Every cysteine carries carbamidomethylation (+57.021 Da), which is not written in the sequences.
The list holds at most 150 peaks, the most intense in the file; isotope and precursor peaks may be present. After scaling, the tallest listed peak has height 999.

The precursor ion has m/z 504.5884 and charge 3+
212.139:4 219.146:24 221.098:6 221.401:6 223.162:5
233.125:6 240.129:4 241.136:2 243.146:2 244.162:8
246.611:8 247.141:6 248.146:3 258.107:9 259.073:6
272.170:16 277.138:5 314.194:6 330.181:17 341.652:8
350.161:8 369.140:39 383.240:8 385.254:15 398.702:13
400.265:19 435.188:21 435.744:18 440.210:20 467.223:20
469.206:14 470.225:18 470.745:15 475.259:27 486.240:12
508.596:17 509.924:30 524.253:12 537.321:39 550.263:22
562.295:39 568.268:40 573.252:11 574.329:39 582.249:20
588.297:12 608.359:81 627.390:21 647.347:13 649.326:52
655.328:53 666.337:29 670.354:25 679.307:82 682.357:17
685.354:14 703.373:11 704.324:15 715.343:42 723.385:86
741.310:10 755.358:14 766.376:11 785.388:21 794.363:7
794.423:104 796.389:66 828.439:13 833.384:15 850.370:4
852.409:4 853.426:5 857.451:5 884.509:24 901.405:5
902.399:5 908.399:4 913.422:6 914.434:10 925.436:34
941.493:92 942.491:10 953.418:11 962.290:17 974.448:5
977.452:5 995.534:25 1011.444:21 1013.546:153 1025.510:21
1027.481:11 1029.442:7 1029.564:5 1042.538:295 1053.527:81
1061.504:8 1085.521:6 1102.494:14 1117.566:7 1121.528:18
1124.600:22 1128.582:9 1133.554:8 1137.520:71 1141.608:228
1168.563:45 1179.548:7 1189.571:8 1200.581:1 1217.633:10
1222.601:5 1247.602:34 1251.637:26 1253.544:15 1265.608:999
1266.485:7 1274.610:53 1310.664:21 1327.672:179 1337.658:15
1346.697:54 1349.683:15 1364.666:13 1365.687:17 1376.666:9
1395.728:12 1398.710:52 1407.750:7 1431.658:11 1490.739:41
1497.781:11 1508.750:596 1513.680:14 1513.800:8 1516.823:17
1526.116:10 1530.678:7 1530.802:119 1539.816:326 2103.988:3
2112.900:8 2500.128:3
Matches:
1. FVPDKEFSGSDRK, probability 0.99
PTMs: none; Elemental formula: C67H102N18O22; Monoisotopic mass: 1510.7416 Da; Bonds covered: 8 of 12; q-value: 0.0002; Measured neutral mass: 1510.743 Da
Matched peaks: 219.146: a2+; 247.141: b2+; 398.702: y7++; 467.223: b8-NH3++; 470.225: int(PDKE); 562.295: y5+; 649.326: y6+; 704.324: int(PDKEFS); 796.389: y7+; 908.399: y8-NH3+; 925.436: y8+; 1053.527: y9+; 1168.563: y10+; 1247.602: y11-H2O+; 1265.608: y11+; 1364.666: y12+

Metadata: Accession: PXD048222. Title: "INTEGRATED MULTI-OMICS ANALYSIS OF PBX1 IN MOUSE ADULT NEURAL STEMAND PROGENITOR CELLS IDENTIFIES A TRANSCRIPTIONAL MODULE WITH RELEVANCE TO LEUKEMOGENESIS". Origin (species): Mus musculus. Peptides were produced with trypsin as the protease. The measurements were made on timsTOF Pro 2. Fragments with a clear isotope pattern were recalculated as singly charged ions.